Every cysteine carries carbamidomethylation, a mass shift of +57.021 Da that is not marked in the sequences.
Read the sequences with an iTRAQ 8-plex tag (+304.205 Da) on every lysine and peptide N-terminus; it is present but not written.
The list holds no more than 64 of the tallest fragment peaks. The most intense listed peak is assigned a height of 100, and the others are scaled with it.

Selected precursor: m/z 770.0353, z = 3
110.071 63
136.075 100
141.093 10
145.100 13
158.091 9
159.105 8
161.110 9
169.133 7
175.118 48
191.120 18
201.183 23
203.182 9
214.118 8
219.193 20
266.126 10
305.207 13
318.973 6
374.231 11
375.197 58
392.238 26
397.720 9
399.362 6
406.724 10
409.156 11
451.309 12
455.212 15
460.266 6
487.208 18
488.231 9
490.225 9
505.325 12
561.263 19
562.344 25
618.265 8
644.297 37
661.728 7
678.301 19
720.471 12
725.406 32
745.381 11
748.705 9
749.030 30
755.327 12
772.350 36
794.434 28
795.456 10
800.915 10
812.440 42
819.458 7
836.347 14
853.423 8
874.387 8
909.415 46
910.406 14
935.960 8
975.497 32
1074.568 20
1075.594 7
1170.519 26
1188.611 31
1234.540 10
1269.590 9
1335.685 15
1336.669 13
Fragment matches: 175.118 y1, 375.197 y3, 490.225 y4, 561.263 y5, 836.347 y7, 487.208 y8++, 1234.540 y10, 392.238 b1, 505.325 b2, 562.344 b3, 725.406 b4, 812.440 b5, 975.497 b6, 1074.568 b7, 1188.611 b8, 1335.685 b9, 800.915 b11++, 158.091 y1-NH3, 644.297 y6-CH4SO, 772.350 y7-CH4SO, 909.415 y8-CH4SO, 455.212 y8-CH4SO++, 1170.519 y10-CH4SO, 1269.590 y11-CH4SO, 794.434 b5-H2O, 214.118 VN internal, 110.071 Imm-H, 136.075 Imm-Y
Suggested sequence: SLGYSYVNFHQM(+15.99)ADAER
How sure: almost certain
Modifications: oxidation on M12 | Elemental formula: C94[13C]7H150N27[15N]O32S | Precursor error: -2.4 ppm | Bond coverage: 15 of 16 | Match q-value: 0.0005 | Order not fixed by the main ion series: A15-E16

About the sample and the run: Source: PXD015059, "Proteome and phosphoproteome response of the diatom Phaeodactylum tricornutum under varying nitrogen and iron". Sample source (organism): Phaeodactylum tricornutum. Proteolysis: trypsin. Instrument used: LTQ Orbitrap Velos.